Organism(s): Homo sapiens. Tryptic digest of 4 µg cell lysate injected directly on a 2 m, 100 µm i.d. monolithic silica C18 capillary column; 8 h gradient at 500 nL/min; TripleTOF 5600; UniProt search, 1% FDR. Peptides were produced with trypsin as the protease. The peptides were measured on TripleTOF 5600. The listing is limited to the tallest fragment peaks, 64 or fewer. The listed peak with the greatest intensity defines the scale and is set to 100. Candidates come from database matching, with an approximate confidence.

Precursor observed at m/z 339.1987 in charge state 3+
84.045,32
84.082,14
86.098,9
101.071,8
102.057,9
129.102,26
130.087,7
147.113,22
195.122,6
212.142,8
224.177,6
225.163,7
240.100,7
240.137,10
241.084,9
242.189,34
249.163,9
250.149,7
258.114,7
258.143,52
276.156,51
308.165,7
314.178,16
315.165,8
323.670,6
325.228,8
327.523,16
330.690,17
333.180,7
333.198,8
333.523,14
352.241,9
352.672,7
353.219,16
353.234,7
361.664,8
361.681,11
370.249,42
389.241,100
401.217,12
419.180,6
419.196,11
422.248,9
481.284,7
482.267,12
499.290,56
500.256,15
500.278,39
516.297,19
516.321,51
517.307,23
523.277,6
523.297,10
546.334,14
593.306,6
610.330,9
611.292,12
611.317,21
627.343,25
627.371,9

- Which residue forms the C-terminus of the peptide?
  It is lysine (K).

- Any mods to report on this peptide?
  Negative.

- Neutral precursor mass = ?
  First m/z − 1.00728, then × 3: 1014.574 Da.

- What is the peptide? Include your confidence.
  KLQEQLEK (prob. 99%)

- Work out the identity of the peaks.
  84.045 is imm. E-H2O | 84.082 is imm. K-NH3 | 86.098 is imm. L/I | 101.071 is imm. Q | 102.057 is imm. E | 129.102 is y1-H2O | 130.087 is y1-NH3 | 147.113 is y1 | 195.122 is y3++ | 224.177 is b2-H2O | 225.163 is b2-NH3 | 242.189 is b2 | 250.149 is b4++ | 258.143 is y2-H2O | 276.156 is y2 | 314.178 is b5++ | 315.165 is y5-NH3++ | 323.670 is y5++ | 333.198 is precursor-H2O+++ | 333.523 is precursor-NH3+++ | 352.241 is b3-H2O | 353.219 is b3-NH3 | 370.249 is b3 | 389.241 is y3 | 481.284 is b4-H2O | 482.267 is b4-NH3 | 499.290 is b4 | 500.278 is y4-NH3 | 517.307 is y4 | 610.330 is b5-NH3 | 627.343 is b5